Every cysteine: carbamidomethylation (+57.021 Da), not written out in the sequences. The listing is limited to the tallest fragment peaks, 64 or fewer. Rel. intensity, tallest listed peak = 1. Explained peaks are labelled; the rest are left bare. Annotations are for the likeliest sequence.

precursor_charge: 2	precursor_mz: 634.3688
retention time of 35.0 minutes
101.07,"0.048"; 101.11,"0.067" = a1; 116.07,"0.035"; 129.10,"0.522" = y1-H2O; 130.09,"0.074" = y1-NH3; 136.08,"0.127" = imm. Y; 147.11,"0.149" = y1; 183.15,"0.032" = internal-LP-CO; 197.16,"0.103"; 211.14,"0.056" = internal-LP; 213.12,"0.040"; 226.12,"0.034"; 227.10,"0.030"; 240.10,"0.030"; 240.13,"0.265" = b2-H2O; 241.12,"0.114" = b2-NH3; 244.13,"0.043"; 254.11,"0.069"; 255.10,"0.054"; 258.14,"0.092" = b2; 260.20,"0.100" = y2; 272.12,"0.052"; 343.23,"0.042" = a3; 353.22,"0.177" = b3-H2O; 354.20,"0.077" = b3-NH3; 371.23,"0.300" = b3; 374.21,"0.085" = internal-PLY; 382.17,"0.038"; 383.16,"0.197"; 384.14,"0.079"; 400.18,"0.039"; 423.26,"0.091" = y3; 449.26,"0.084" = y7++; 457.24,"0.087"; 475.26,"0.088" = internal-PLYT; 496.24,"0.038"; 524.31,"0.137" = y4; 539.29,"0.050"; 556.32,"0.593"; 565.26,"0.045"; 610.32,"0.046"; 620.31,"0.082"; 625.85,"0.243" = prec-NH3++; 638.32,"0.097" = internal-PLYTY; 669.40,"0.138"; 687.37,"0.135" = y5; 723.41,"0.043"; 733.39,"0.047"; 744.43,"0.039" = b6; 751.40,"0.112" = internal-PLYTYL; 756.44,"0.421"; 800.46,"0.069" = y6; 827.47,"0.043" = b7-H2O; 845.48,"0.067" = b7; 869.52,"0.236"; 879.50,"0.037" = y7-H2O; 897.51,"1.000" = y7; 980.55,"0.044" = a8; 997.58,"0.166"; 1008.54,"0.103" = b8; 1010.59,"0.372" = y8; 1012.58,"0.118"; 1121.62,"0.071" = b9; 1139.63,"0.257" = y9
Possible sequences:
#1 KELPLYTYLK, 99%
Calculated mass: 1266.7224 Da; Precursor mass error: +0.5 ppm; Intensity explained: 64%; Backbone bonds with an ion: 9 of 9; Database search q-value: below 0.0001; Stretches of unproven order: none

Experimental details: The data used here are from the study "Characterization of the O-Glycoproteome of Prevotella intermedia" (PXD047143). Species of origin: Prevotella intermedia ATCC 25611 = DSM 20706. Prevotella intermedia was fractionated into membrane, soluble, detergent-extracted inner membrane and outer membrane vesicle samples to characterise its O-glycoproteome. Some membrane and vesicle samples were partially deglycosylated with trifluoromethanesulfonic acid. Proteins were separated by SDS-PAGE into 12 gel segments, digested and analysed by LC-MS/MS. The peptides result from digestion with trypsin. Spectrometer: Orbitrap Fusion Lumos.